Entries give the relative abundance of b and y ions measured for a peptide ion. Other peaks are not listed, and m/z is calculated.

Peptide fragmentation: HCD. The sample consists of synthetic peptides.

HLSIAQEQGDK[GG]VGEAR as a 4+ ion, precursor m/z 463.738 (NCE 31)
175.119	9	y1
246.156	30	y2
251.150	24	b2
261.655	7	b5^2
266.148	1	y5^2
325.685	3	b6^2
338.182	14	b3
375.199	8	y3
387.217	5	y6^2
390.206	3	b7^2
432.220	100	y4
444.730	4	y7^2
451.266	36	b4
473.241	7	y8^2
522.303	38	b5
531.289	32	y5
536.266	2	b14^3
537.270	2	y9^2
601.792	3	y10^2
650.362	17	b6
665.821	1	y11^2
773.426	6	y6
779.405	6	b7
888.453	2	y7
945.475	9	y8

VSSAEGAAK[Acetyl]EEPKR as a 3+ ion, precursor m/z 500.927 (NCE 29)
175.119	13	y1
187.108	33	b2
274.140	1	b3
345.177	1	b4
400.267	34	y3
414.732	11	y6^2
450.251	23	y7^2
474.219	2	b5
485.769	13	y8^2
514.280	90	y9^2
529.309	20	y4
578.801	64	y10^2
614.320	48	y11^2
657.836	100	y12^2
658.352	90	y5
701.352	90	y13^2
828.457	30	y6
899.495	39	y7
970.532	10	y8
1027.553	30	y9
1156.596	8	y10

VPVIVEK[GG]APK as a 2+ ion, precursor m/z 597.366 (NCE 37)
147.113	5	y1
197.128	100	b2
244.166	27	y2
296.197	19	b3
315.203	16	y3
409.281	12	b4
449.771	1	y7^2
508.349	1	b5
547.832	11	y9^2
557.341	20	y4
686.383	31	y5
785.452	61	y6
898.536	73	y7
997.604	30	y8
1094.657	7	y9

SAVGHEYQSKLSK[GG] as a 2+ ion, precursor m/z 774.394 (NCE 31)
261.156	41	y1
348.188	100	y2
452.225	18	b5
461.272	16	y3
581.268	35	b6
589.367	14	y4
600.804	12	b11^2
617.315	44	y9^2
645.826	52	y10^2
676.399	23	y5
695.360	43	y11^2
744.331	25	b7
872.390	29	b8
959.422	21	b9
967.521	45	y7
1087.517	28	b10
1096.563	38	y8
1200.601	18	b11
1233.622	12	y9
1287.633	15	b12

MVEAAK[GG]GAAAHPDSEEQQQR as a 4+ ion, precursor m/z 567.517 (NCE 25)
175.119	4	y1
216.122	2	y3^2
231.116	33	b2
280.151	4	y4^2
303.178	11	y2
344.672	3	y5^2
360.159	8	b3
372.689	11	b6^2
431.236	22	y3
472.237	1	b9^2
484.230	1	b14^3
502.233	12	b5
527.244	4	b15^3
558.749	19	y9^2
559.295	15	y4
570.258	9	b16^3
576.285	3	b11^2
589.279	24	y15^3
612.958	19	y16^3
627.279	4	y10^2
636.637	18	y17^3
662.797	5	y11^2
679.651	66	y18^3
682.325	3	b13^2
688.337	9	y5
698.316	25	y12^2
712.674	54	y19^3
725.841	4	b14^2
733.835	16	y13^2
744.371	2	b6
762.345	100	y14^2
790.362	21	b15^2
854.883	17	b16^2
883.414	8	y15^2
904.412	3	y7
918.913	9	b17^2
954.451	4	y17^2
1019.439	2	y8
1116.492	10	y9